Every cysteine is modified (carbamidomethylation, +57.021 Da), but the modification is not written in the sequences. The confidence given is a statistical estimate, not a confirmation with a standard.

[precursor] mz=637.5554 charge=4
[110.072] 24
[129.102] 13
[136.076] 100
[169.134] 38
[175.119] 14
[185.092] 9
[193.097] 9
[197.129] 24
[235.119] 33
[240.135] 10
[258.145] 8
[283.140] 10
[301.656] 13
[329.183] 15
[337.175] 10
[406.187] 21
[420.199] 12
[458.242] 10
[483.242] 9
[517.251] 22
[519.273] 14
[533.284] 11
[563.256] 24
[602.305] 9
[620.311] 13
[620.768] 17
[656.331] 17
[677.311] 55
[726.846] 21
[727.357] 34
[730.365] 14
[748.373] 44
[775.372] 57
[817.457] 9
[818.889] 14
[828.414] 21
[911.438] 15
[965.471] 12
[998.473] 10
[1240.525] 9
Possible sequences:
1) HPGQISAGYSPVLDCHTAHIACR, 99%
Bonds covered: 17 of 22
Protein: Elongation factor 1-alpha (TEF1, P02994)
Organism: Saccharomyces cerevisiae
Specificity: one end was not made by the enzyme
Order not shown by the fragments: H1-P2, G3-Q4, A7-G8, T17-A18, A21-C22
Marked peaks: 110.072 -> imm(H), 136.076 -> imm(Y), 169.134 -> PV-CO internal, 175.119 -> y1, 185.092 -> SP internal, 197.129 -> PV internal, 235.119 -> b2, 283.140 -> PGQ internal, 301.656 -> b6-H2O^2, 329.183 -> QIS internal, 337.175 -> b7-H2O^2, 406.187 -> y3, 420.199 -> b4, 483.242 -> y8^2, 517.251 -> y13^3, 519.273 -> y4, 533.284 -> b5, 563.256 -> y9^2, 602.305 -> b6-H2O, 620.311 -> b6, 620.768 -> y10^2, 656.331 -> y5, 677.311 -> y11^2, 726.846 -> y12^2, 730.365 -> b8-H2O, 748.373 -> b8, 775.372 -> y13^2, 818.889 -> y14^2, 828.414 -> y7, 911.438 -> b9, 965.471 -> y8, 998.473 -> b10, 1240.525 -> y10

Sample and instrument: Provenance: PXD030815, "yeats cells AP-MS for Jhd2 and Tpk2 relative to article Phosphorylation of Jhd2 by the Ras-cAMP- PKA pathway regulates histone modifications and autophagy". Sample species: Saccharomyces cerevisiae. Conditions of this sample: material: affinity-purified protein complexes from cell lysate; medium: YPD rich medium; time: grown to OD600 1.0; extract: anti-FLAG or IgG bead affinity purification, on-bead trypsin digest. Digest: trypsin. Setup: Q Exactive HF, HCD.